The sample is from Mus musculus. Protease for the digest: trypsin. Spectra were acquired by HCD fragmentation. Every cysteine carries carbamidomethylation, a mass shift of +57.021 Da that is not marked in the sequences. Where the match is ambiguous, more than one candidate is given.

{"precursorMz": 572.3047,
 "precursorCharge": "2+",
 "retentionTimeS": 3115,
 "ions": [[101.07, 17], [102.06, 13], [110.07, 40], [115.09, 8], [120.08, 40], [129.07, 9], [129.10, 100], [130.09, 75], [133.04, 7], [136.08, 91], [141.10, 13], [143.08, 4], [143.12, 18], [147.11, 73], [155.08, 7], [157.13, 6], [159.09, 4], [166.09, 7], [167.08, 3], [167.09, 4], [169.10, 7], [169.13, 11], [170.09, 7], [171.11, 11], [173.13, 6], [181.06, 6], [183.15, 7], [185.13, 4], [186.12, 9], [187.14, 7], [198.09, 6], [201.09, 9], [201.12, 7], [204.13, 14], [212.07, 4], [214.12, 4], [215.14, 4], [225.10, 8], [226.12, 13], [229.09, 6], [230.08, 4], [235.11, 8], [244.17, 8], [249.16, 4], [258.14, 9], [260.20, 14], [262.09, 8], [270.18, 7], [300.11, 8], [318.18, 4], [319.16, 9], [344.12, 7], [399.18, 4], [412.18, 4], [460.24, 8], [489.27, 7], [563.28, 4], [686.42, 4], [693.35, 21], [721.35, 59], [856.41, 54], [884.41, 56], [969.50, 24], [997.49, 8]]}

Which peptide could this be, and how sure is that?
CRVFSAYIK
Probability correct: 90%
Next best: none

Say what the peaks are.
y(1) 147.11
y(2) 260.20
b(4) 563.28
b(6) 721.35
b(7) 884.41
b(8) 997.49
y(1)-H2O 129.10
y(1)-NH3 130.09
b(2)-NH3 300.11
b(3)-NH3 399.18
a(1) 133.04
a(6) 693.35
a(7) 856.41
a(8) 969.50
FS internal 235.11
F immonium 120.08
Y immonium 136.08